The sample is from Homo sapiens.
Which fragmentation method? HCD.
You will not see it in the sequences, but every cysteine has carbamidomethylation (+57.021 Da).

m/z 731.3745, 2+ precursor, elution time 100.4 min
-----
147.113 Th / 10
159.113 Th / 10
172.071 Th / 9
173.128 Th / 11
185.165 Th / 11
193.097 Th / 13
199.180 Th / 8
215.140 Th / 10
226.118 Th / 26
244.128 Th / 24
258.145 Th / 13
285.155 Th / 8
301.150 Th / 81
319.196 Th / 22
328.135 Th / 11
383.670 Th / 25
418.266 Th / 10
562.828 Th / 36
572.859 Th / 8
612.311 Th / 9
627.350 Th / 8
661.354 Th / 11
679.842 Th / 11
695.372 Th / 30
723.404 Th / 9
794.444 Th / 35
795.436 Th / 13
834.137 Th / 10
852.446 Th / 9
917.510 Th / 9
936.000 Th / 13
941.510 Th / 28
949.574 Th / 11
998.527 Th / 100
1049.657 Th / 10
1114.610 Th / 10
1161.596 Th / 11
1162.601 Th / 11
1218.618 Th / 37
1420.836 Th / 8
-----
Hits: {"(carb)-SLGYGFVNYVTAK": "99%"}
Chemical formula: C68H100N16O20; Monoisotopic mass: 1460.7300 Da; Precursor mass error: +3.1 ppm; Explained intensity: 57%; Precursor neutral mass: 1460.734 Da
Fragment assignments: {"y1": 147.113, "b2-H2O": 226.118, "b2": 244.128, "b3": 301.150, "y3": 319.196, "y4": 418.266, "y6": 695.372, "y7": 794.444, "y8": 941.510, "y9": 998.527, "y10": 1161.596, "y10 13C": 1162.601, "y11": 1218.618}